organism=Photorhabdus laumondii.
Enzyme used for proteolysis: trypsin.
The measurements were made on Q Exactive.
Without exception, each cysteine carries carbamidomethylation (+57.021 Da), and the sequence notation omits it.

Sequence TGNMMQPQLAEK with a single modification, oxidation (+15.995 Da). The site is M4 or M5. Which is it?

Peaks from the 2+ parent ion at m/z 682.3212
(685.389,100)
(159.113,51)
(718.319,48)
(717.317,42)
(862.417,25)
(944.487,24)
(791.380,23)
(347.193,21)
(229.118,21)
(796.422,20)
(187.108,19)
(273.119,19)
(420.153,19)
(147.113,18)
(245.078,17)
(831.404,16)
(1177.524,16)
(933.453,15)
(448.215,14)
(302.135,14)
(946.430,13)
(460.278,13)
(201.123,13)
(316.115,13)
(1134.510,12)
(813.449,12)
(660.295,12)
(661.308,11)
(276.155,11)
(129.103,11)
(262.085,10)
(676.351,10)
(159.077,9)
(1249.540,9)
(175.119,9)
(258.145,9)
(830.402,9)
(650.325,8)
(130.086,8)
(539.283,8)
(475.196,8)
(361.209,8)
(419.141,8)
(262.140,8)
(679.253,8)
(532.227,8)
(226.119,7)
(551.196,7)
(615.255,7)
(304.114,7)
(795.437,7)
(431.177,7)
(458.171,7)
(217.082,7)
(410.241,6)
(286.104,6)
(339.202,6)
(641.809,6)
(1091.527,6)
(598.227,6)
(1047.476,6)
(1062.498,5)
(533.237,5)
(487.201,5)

The ions b4 at 420.153 and y8 at 944.487 fit M4 and not M5. The modification lies on M4, hence TGNM[+15.9949]MQPQLAEK.

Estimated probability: 99%
Ion assignments: [(147.113, "y1"), (276.155, "y2"), (347.193, "y3"), (460.278, "y4"), (685.389, "y6"), (813.449, "y7"), (944.487, "y8"), (1091.527, "y9"), (159.077, "b2"), (273.119, "b3"), (420.153, "b4"), (551.196, "b5"), (679.253, "b6"), (129.103, "y1-H2O"), (130.086, "y1-NH3"), (258.145, "y2-H2O"), (795.437, "y7-H2O"), (796.422, "y7-NH3"), (487.201, "b5-CH4SO"), (615.255, "b6-CH4SO"), (650.325, "parent-CH4SO++"), (339.202, "int PQL"), (410.241, "int PQLA"), (539.283, "int PQLAE")]
Likely co-fragmented peptide: SVDEAANSDIVDK (2+), giving b2 187.108, y2 262.140, b3 302.135, y3 361.209, b4 431.177, y6 676.351